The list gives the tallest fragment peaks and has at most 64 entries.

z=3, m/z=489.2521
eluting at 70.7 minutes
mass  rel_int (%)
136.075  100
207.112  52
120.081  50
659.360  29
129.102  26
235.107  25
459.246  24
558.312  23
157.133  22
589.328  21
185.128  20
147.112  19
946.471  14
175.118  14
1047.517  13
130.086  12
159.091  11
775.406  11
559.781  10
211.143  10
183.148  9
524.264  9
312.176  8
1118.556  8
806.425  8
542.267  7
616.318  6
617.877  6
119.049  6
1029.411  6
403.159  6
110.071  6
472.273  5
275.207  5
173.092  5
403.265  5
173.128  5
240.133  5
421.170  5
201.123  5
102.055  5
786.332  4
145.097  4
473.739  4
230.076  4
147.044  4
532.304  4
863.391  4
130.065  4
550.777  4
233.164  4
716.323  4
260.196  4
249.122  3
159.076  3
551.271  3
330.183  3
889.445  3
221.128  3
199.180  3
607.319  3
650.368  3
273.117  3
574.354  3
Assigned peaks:
* 147.112 = y1
* 275.207 = y2
* 403.265 = y3
* 532.304 = y4
* 589.328 = y5
* 775.406 = y6
* 889.445 = y7
* 946.471 = y8
* 473.739 = y8^2
* 1047.517 = y9
* 524.264 = y9^2
* 1118.556 = y10
* 559.781 = y10^2
* 616.318 = y11^2
* 235.107 = b2
* 129.102 = y1-18
* 130.086 = y1-17
* 550.777 = y10-18^2
* 551.271 = y10-17^2
* 607.319 = y11-18^2
* 330.183 = b3-18
* 207.112 = a2
* 145.097 = internal AT-28
* 157.133 = internal AL-28
* 159.076 = internal TG
* 173.092 = internal AT
* 185.128 = internal AL
* 273.117 = internal TGN
* 102.055 = immonium E
* 136.075 = immonium Y
* 159.091 = immonium W
Possible peptides: {"YALATGNWGEQKK": "almost certain"}
Mods: none | Protein: DNA-directed RNA polymerase II subunit RPB2 (RPB2, P08518) | Species: Saccharomyces cerevisiae | Neutral mass: 1464.734 Da

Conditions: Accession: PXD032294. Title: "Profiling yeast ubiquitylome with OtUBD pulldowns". In terms of species, the sample is from Saccharomyces cerevisiae. Sample details: material: whole cell lysate, affinity pulldown eluate; medium: YPD; time: mid-exponential phase. Digest: trypsin. Acquisition was done on Q Exactive.